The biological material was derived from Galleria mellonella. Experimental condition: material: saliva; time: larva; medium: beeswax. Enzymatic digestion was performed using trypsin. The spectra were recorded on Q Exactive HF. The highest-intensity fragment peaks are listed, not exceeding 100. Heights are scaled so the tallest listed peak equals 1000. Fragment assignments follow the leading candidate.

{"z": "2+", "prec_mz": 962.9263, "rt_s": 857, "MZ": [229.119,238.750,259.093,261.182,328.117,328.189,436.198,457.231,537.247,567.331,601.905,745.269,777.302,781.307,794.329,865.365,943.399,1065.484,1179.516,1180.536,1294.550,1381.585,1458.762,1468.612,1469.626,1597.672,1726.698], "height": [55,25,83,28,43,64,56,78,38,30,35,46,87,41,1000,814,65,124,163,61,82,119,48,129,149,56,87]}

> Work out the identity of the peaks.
{"794.329": "y6", "865.365": "y7", "1179.516": "y10", "1469.626": "y13 isotope", "1468.612": "y13", "1065.484": "y9", "1381.585": "y12", "777.302": "y6-NH3", "1726.698": "y15", "259.093": "internal-EE", "1294.550": "y11", "457.231": "b4", "943.399": "b9-H2O", "328.189": "b3", "1597.672": "y14", "436.198": "y3", "229.119": "internal-VE", "537.247": "y4"}

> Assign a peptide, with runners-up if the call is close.
VVEESSDNTVAPC[+57.0215]TC[+57.0215]TR (prob. 99%)